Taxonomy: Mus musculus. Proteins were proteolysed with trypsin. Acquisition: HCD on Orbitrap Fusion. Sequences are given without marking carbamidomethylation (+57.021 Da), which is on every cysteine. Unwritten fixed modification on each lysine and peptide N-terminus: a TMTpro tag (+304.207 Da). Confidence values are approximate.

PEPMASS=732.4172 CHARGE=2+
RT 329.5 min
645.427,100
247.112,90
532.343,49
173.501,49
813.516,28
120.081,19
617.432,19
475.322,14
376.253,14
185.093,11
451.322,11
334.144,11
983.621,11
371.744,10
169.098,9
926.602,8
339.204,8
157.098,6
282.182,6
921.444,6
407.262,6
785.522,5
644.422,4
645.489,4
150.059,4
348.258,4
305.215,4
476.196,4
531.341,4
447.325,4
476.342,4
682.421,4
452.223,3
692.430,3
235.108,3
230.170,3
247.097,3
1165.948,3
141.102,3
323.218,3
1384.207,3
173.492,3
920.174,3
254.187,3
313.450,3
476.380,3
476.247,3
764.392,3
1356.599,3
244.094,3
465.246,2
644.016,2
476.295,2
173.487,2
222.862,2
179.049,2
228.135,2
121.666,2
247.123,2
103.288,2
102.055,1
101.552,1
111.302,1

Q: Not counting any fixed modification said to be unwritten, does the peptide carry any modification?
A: No, none.

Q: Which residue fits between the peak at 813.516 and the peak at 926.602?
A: With a residue mass of 113.084, leucine or isoleucine (L/I) matches the gap of 113.086.

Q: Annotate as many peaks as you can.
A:
- 150.059: y1 +M
- 247.112: y2 +P
- 334.144: y3 +S
- 376.253: b1 +A
- 475.322: b2 +V
- 532.343: b3 +G
- 645.427: b4 +I
- 813.516: b6 +PA
- 926.602: b7 +L
- 983.621: b8 +G
- 348.258: a1
- 447.325: a2
- 617.432: a4
- 785.522: a6
- 141.102: int PA-CO
- 157.098: int VG
- 169.098: int PA
- 185.093: int SP
- 235.108: int FS
- 282.182: int IPA
- 339.204: int GIPA
- 120.081: F immonium
- 305.215: intact tag

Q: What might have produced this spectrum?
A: AVGIPALGFSPM
Estimated confidence: confident

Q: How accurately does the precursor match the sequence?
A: m/z calculated: 732.4162. Resulting error: +1.4 ppm.

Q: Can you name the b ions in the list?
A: b1, b2, b3, b4, b6, b7 and b8.

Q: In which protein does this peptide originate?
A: Aminoacylase-1 (Acy1, Q99JW2), residues 354 to 365.